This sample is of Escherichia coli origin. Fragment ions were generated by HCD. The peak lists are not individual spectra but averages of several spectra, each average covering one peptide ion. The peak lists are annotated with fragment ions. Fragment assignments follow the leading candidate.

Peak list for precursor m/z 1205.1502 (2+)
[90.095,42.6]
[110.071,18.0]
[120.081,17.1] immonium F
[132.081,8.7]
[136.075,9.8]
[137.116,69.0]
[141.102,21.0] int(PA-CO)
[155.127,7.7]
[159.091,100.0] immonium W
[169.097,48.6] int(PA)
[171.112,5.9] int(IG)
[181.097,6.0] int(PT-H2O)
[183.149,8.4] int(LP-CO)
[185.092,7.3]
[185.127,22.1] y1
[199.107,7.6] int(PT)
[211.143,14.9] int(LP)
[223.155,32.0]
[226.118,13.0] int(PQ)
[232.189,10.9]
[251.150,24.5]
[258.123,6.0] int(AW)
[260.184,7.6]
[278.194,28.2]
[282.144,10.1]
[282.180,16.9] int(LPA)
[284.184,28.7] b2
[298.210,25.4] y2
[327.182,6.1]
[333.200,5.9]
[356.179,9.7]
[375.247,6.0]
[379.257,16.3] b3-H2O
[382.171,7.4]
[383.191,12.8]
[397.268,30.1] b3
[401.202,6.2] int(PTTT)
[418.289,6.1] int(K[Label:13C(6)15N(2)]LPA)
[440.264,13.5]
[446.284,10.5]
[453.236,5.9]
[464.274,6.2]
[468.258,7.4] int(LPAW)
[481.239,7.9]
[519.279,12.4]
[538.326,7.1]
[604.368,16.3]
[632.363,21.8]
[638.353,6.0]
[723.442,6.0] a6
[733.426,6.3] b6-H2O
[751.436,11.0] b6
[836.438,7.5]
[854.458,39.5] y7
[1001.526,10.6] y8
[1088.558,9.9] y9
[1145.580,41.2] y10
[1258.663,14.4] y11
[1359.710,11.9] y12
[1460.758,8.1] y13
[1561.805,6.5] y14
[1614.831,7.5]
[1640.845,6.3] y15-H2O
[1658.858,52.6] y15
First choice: FK[Label:13C(6)15N(2)]LPAWPTTTIGSFPQTTEIR[Label:13C(6)15N(4)] (confidence 99%)
Modifications: a heavy SILAC label on K2 and a heavy SILAC label on R21
Elemental formula: C100[13C]12H171N21[15N]6O31
Monoisotopic mass: 2408.2859 Da
Bonds covered: 13 of 20
Protein match: 5-methyltetrahydropteroyltriglutamate--homocysteine methyltransferase (metE, P25665)
Residues: 421-441
Order not fixed by the main ion series: F1-K2, P4-W6, P15-E19